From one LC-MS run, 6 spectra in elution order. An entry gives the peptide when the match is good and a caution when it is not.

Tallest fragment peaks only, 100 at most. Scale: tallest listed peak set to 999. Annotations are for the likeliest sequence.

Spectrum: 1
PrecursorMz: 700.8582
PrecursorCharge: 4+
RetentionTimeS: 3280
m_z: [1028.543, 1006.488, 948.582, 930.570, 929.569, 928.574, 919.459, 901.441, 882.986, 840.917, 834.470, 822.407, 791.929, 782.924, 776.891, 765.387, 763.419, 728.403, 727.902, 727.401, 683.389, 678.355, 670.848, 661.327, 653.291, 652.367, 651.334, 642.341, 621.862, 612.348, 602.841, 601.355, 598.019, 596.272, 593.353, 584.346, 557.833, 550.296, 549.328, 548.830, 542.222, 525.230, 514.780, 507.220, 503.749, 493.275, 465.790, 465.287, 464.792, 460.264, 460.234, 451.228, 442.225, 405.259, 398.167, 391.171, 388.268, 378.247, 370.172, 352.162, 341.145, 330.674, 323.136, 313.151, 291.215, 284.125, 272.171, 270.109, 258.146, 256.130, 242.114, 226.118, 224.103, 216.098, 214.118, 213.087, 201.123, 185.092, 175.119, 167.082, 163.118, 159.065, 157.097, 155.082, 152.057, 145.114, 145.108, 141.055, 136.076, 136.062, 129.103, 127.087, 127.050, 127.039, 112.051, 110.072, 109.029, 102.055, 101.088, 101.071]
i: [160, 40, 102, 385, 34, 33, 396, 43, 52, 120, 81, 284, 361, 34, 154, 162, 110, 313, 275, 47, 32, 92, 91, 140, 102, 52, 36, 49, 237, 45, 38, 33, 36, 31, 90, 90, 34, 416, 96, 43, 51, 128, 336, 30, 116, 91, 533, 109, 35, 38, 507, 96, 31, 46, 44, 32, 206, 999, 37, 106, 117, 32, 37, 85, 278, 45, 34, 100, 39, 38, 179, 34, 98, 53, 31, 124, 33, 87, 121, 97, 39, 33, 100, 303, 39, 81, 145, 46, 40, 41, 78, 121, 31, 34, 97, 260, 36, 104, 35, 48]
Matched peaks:
291.215 y1 +K[iTRAQ4plex]
378.247 y2 +S
493.275 y3 +D
550.296 y4 +G
678.355 y5 +Q
765.387 y6 +S
822.407 y7 +G
919.459 y8 +P
460.234 y8++
1006.488 y9 +S
503.749 y9++
1028.543 b5
514.780 b5++
642.341 b8++ +PSA
670.848 b9++ +G
776.891 b11++ +PD
840.917 b13++ +AG
661.327 y5-NH3
330.674 y5-H2O++
901.441 y8-H2O
451.228 y8-H2O++
930.570 b5-H3PO4
465.790 b5-H3PO4++
557.833 b7-H3PO4++
593.353 b8-H3PO4++
621.862 b9-H3PO4++
727.902 b11-H3PO4++
763.419 b12-H3PO4++
791.929 b13-H3PO4++
127.087 GP-CO internal
155.082 GP internal
157.097 PS-CO internal
167.082 PS-H2O internal
185.092 PS internal
201.123 LS internal
213.087 DP internal
216.098 SQ internal
224.103 SPG-H2O internal
226.118 AGP internal
242.114 SPG internal
256.130 PSA internal
258.146 GLS internal
270.109 GDP internal
284.125 PDA internal
313.151 PSAG internal
341.145 AGPD internal
370.172 PGSQ internal
525.230 PSAGPD internal
542.222 PGSQGD internal
101.071 immonium Q
145.108 tag ion
728.403 b11-H3PO4++ M+1
Best candidate: [iTRAQ4plex]-K[iTRAQ4plex]K[iTRAQ4plex]S[Phospho]GDPSAGPDAGLSPGSQGDSK[iTRAQ4plex] selected as M+1 [99%]

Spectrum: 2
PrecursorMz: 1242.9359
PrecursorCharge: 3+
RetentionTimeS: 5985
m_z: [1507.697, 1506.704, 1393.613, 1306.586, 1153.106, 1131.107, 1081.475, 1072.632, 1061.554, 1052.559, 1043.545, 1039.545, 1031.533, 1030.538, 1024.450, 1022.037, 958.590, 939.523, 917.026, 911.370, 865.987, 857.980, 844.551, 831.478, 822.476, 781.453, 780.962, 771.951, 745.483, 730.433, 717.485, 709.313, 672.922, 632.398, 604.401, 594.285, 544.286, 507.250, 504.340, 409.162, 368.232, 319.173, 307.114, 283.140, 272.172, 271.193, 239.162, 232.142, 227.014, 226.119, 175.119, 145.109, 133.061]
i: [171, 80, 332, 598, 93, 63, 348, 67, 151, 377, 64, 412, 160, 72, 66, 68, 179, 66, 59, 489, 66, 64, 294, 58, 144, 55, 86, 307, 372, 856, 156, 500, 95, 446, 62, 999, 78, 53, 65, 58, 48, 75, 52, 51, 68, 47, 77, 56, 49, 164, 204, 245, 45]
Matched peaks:
175.119 y1 +R
319.173 y3 +GS
507.250 y5 +ST
594.285 y6 +S
709.313 y7 +D
911.370 y9 +SD
1024.450 y10 +I
1081.475 y11 +G
1306.586 y13 +PQ
1393.613 y14 +S
1506.704 y15 +I
232.142 b1 +[iTRAQ4plex]-S
504.340 b2 +K[iTRAQ4plex]
632.398 b3 +Q
745.483 b4 +L
844.551 b5 +V
958.590 b6 +N
1072.632 b7 +N
672.922 b8++ +K[iTRAQ4plex]
730.433 b9++ +D
771.951 b10-H3PO4++
822.476 b11-H3PO4++
865.987 b12-H3PO4++
939.523 b13-H3PO4++
1061.554 b15-H3PO4++
604.401 a3
717.485 a4
226.119 PQ internal
283.140 PQG internal
145.109 tag ion
1507.697 y15 M+1
Best candidate: [iTRAQ4plex]-SK[iTRAQ4plex]QLVNNK[iTRAQ4plex]DT[Phospho]TSFEDISPQGISDDSSTGSR selected as M+1 [65%] / [iTRAQ4plex]-SK[iTRAQ4plex]QLVNNK[iTRAQ4plex]DTT[Phospho]SFEDISPQGISDDSSTGSR selected as M+1 [25%] / [iTRAQ4plex]-SK[iTRAQ4plex]QLVNNK[iTRAQ4plex]DTTS[Phospho]FEDISPQGISDDSSTGSR selected as M+1 [10%]
The site of the modification is ambiguous.

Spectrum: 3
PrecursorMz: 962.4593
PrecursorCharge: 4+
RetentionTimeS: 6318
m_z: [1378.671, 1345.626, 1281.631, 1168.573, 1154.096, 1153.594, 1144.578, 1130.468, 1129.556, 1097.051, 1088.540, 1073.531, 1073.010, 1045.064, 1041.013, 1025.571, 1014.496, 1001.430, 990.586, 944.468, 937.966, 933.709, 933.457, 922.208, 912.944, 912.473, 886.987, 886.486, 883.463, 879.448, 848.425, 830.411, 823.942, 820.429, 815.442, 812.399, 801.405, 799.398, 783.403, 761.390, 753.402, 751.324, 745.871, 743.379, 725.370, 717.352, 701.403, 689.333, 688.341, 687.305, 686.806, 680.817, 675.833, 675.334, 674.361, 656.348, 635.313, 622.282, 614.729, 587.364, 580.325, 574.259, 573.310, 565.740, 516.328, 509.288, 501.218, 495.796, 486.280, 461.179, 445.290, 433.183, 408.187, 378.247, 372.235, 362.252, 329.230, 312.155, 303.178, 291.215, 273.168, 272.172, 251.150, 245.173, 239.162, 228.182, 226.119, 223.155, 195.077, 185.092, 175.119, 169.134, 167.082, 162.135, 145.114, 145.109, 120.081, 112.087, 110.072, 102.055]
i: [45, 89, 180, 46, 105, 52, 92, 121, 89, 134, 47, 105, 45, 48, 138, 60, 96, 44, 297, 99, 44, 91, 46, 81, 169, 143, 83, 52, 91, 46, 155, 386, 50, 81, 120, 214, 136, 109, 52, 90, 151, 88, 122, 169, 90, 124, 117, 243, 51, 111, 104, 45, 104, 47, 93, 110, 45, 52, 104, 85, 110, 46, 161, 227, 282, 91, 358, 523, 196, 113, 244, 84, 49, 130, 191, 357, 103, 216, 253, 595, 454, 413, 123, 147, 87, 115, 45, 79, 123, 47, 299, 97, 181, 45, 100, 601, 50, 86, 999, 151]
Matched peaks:
291.215 y1 +K[iTRAQ4plex]
362.252 y2 +A
509.288 y3 +M[Oxidation]
580.325 y4 +A
879.448 y7 +NNA
1345.626 y11
273.168 b1 +[iTRAQ4plex]-Q
372.235 b2 +V
486.280 b3 +N
573.310 b4 +S
674.361 b5 +T
761.390 b6 +S
848.425 b7 +S
445.290 y3-CH4SO
516.328 y4-CH4SO
587.364 y5-CH4SO
701.403 y6-CH4SO
1073.531 y9-CH4SO
1144.578 y10-CH4SO
1281.631 y11-CH4SO
656.348 b5-H2O
743.379 b6-H2O
830.411 b7-H2O
1014.496 b9-H3PO4
689.333 b12-H3PO4++
745.871 b13-H3PO4++
245.173 a1
820.429 a7
102.055 immonium E
110.072 immonium H
112.087 immonium R-NH3
145.109 tag ion
Best candidate: [iTRAQ4plex]-QVNSTSSPS[Phospho]PEHLLAEDRVLDHAEENNAAM[Oxidation]AK[iTRAQ4plex] selected as M+2 [85%] / [iTRAQ4plex]-QVNSTSS[Phospho]PSPEHLLAEDRVLDHAEENNAAM[Oxidation]AK[iTRAQ4plex] selected as M+2 [10%]
The site of the modification is ambiguous.

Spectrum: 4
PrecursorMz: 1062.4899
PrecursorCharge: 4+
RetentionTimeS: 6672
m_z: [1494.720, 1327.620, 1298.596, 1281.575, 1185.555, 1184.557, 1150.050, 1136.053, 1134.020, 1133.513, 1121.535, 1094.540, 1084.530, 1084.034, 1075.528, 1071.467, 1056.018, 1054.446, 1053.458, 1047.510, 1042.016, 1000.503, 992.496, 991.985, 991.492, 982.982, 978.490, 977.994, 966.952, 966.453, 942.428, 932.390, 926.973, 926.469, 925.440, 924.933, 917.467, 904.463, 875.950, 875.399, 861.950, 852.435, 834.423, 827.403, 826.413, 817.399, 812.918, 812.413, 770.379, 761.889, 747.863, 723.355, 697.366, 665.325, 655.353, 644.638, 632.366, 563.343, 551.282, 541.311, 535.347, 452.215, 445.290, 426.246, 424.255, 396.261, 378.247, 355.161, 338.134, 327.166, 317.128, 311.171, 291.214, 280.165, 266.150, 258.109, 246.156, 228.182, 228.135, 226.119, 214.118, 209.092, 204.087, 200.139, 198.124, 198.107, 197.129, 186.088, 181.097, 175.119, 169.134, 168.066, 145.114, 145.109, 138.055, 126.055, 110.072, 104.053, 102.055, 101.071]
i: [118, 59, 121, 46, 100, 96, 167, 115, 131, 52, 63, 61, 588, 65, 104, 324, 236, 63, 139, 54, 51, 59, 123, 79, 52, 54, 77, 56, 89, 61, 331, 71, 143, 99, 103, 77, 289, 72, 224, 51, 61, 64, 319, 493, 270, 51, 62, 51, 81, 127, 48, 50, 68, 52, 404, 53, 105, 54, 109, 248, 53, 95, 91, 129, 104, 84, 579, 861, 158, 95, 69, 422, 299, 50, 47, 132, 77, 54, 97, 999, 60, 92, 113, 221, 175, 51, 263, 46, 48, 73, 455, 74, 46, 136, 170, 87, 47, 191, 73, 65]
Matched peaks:
291.214 y1 +K[iTRAQ4plex]
378.247 y2 +S
541.311 y3 +Y
655.353 y4 +N
770.379 y5 +D
827.403 y6 +G
942.428 y7 +D
1071.467 y8 +E
1184.557 y9 +I
1298.596 y10 +N
1494.720 y12 +PV
747.863 y12++
925.440 y15++ +PQ[Deamidated]E
563.343 b3 +[iTRAQ4plex]-RYV
875.399 b12++
924.933 b13++ +V
1133.513 b17++
1053.458 y8-H2O
1054.446 y8-NH3
1281.575 y10-NH3
632.366 b4-H3PO4
834.423 b6-H3PO4
992.496 b8-H3PO4
1121.535 b9-H3PO4
697.366 b10-H3PO4++
761.889 b11-H3PO4++
826.413 b12-H3PO4++
875.950 b13-H3PO4++
926.469 b14-H3PO4++
966.453 b14-H2O++
966.952 b14-NH3++
991.985 b15-H3PO4++
1056.018 b16-H3PO4++
1084.530 b17-H3PO4++
1150.050 b18-H3PO4++
1327.620 b21-H3PO4++
535.347 a3
169.134 PV-CO internal
186.088 QG internal
197.129 PV internal
200.139 NI-CO internal
214.118 VN internal
228.135 NI internal
311.171 PVN internal
317.128 MQG internal
424.255 PVNI internal
101.071 immonium Q
102.055 immonium E
104.053 immonium M
145.109 tag ion
926.973 b14-H3PO4++ M+1
1134.020 b17++ M+1
1185.555 y9 M+1
Best candidate: [iTRAQ4plex]-RYVS[Phospho]SDGTEK[iTRAQ4plex]EEVTMQGMPQ[Deamidated]EPVNIEDGDNYSK[iTRAQ4plex] selected as M+1 [40%] / [iTRAQ4plex]-RYVSSDGT[Phospho]EK[iTRAQ4plex]EEVTMQGMPQEPVNIEDGDNYSK[iTRAQ4plex] selected as M+2 [25%] / [iTRAQ4plex]-RYVS[Phospho]SDGTEK[iTRAQ4plex]EEVTMQGMPQEPVNIEDGDNYSK[iTRAQ4plex] selected as M+2 [10%] / [iTRAQ4plex]-RYVSS[Phospho]DGTEK[iTRAQ4plex]EEVTMQGMPQEPVNIEDGDNYSK[iTRAQ4plex] selected as M+2 [5%]

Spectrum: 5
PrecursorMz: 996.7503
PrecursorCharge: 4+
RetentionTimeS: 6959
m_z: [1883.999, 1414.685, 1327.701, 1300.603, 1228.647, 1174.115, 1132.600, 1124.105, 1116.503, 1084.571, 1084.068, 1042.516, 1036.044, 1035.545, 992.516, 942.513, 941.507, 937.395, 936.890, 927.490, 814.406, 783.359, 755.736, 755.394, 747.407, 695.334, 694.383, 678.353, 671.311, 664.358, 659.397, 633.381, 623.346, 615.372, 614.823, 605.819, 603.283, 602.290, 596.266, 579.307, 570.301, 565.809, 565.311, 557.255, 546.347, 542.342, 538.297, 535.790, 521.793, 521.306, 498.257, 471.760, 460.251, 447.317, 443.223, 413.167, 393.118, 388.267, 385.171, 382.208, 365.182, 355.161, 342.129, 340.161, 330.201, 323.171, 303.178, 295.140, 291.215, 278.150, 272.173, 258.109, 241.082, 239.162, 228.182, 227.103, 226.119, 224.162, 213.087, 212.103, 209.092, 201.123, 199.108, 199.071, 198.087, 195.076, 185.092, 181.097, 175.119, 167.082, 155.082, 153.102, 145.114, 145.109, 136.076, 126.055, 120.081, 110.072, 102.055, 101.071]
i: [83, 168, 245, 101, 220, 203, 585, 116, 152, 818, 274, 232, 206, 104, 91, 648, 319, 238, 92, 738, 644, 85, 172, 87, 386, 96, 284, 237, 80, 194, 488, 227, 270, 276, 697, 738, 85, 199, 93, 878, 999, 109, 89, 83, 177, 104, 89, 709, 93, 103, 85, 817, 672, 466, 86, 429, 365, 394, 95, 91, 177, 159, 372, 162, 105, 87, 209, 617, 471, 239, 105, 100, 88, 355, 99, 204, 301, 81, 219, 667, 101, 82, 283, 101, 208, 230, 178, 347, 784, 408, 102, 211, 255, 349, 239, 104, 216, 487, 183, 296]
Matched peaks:
175.119 y1 +R
460.251 y4 +PTS
814.406 y7 +PQE
927.490 y8 +L
1042.516 y9 +D
1300.603 y11 +EE
941.507 y15++
1035.545 y17++ +ST
1084.068 y18++ +P
1132.600 y19++ +P
755.394 y19+++
546.347 b2 +[iTRAQ4plex]-EK[iTRAQ4plex]
633.381 b3 +S
942.513 b6 +PPD
471.760 b6++
535.790 b7++ +Q
579.307 b8++ +S
1228.647 b9 +A
614.823 b9++
1327.701 b10 +V
664.358 b10++
443.223 y4-NH3
1174.115 y20-H3PO4++
615.372 b3-H2O
570.301 b8-H2O++
605.819 b9-H2O++
167.082 SP-H2O internal
181.097 TP-H2O internal
185.092 SP internal
199.108 TP internal
209.092 EP-H2O internal
213.087 PD internal
226.119 PQ internal
227.103 EP internal
258.109 QE internal
355.161 PQE internal
596.266 PPDQSA internal
101.071 immonium Q
102.055 immonium E
145.109 tag ion
1036.044 y17++ M+1
Best candidate: [iTRAQ4plex]-EK[iTRAQ4plex]SPPDQSAVPN[Deamidated]T[Phospho]PPSTPVK[iTRAQ4plex]LEEDLPQEPTSR [55%] / [iTRAQ4plex]-EK[iTRAQ4plex]SPPDQSAVPNT[Phospho]PPSTPVK[iTRAQ4plex]LEEDLPQEPTSR selected as M+1 [35%]
The extra dalton could be deamidation or an isotope peak.

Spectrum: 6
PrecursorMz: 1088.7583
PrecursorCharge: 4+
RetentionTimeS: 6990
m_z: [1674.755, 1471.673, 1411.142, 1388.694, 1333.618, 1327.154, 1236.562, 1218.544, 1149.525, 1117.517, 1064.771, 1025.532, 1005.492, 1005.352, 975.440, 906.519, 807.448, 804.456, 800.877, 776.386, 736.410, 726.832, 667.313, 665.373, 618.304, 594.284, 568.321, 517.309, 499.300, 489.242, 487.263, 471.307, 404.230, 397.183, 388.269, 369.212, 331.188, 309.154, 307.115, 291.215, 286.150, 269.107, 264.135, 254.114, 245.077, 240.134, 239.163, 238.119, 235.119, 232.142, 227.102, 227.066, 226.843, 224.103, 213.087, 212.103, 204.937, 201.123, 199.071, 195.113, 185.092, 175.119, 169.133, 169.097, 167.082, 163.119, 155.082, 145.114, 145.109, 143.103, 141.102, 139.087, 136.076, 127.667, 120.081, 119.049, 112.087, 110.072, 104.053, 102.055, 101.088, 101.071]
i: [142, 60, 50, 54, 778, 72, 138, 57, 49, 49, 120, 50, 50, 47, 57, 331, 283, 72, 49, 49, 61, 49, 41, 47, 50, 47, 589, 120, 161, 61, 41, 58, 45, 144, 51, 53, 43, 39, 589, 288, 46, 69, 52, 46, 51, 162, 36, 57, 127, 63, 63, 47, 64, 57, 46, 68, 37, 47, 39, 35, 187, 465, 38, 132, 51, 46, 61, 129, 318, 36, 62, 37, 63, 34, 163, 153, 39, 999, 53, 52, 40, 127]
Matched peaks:
175.119 y1 +R
489.242 y4 +AQD
776.386 y7 +SSI
1149.525 y10 +MNQ
1236.562 y11 +S
1333.618 y12 +P
667.313 y12++
1674.755 y31++
232.142 b1 +[iTRAQ4plex]-S
499.300 b4 +GPL
1218.544 y11-H2O
726.832 y13-H2O++
568.321 b5-H3PO4
665.373 b6-H3PO4
736.410 b7-H3PO4
807.448 b8-H3PO4
906.519 b9-H3PO4
1327.154 b26-H3PO4++
471.307 a4
141.102 PA-CO internal
155.082 GP internal
167.082 PS-H2O internal
169.097 PA internal
185.092 PS internal
195.113 PP internal
201.123 SI internal
235.119 HP internal
240.134 PAA internal
269.107 MH internal
101.071 immonium Q
104.053 immonium M
110.072 immonium H
112.087 immonium R-NH3
145.109 tag ion
Best candidate: [iTRAQ4plex]-SGPLS[Phospho]PAAVPGN[Deamidated]QMPPRPPSGQSDSIMHPSMNQSSIAQDR [40%] / [iTRAQ4plex]-SGPLS[Phospho]PAAVPGNQMPPRPPSGQ[Deamidated]SDSIMHPSMNQSSIAQDR [25%] / [iTRAQ4plex]-SGPLS[Phospho]PAAVPGNQMPPRPPSGQSDSIMHPSMNQSSIAQDR selected as M+1 [10%] / [iTRAQ4plex]-SGPLS[Phospho]PAAVPGNQ[Deamidated]MPPRPPSGQSDSIMHPSMNQSSIAQDR [10%]
The extra dalton could be deamidation or an isotope peak.

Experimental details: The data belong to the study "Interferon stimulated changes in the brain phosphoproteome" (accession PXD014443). The specimen is from Mus musculus. Experimental condition: material: primary astrocytes; extract: singly phosphorylated peptides; fraction: 2. Digestion was done with trypsin. Instrument for these spectra: Q Exactive.